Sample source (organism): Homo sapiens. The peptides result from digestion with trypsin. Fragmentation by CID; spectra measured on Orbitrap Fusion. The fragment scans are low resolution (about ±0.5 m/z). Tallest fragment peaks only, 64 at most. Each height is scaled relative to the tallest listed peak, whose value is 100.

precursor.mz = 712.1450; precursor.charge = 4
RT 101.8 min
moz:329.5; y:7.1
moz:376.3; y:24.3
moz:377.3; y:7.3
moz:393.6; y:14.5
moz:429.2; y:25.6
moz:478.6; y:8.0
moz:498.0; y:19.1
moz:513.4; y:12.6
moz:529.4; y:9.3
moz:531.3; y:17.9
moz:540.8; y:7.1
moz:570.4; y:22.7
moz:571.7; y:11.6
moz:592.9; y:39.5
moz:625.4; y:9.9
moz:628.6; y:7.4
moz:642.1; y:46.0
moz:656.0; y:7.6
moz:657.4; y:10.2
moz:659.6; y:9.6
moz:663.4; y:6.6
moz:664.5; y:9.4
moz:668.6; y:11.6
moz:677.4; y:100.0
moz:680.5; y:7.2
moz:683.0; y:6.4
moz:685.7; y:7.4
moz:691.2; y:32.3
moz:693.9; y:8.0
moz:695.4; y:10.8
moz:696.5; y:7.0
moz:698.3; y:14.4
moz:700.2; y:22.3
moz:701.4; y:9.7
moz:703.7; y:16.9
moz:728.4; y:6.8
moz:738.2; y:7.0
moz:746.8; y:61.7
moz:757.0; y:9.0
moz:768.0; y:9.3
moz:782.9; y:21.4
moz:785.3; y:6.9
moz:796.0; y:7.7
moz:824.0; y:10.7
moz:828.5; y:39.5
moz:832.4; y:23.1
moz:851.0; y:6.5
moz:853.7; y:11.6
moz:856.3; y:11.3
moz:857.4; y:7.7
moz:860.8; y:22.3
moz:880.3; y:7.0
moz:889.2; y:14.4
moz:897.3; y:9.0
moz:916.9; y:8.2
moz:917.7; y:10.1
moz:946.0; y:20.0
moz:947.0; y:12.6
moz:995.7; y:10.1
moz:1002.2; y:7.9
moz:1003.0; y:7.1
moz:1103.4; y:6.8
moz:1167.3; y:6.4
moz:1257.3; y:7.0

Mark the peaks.
376.3 (y1), 513.4 (y2), 570.4 (y3), 642.1 (y11^2+), 677.4 (y12^2+), 498.0 (y13^3+), 592.9 (y16^3+), 946.0 (y17^2+), 995.7 (y18^2+), 529.4 (b3), 657.4 (b4), 785.3 (b5), 856.3 (b6), 746.8 (b12^2+), 782.9 (b13^2+), 832.4 (b14^2+), 860.8 (b15^2+), 916.9 (b16^2+), 1103.4 (b20^2+), 1167.3 (b22^2+), 695.4 (y5-NH3), 668.6 (y12-H2O^2+), 1002.2 (b18-H2O^2+), 828.5 (a6), 377.3 (y1 M+1), 857.4 (b6 M+1)

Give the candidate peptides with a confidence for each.
[TMT6plex]-EVAQQAVDADVHAVGISTLAAGHK[TMT6plex]
Match confidence: 99%
Other possibilities: none found

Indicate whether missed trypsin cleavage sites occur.
None.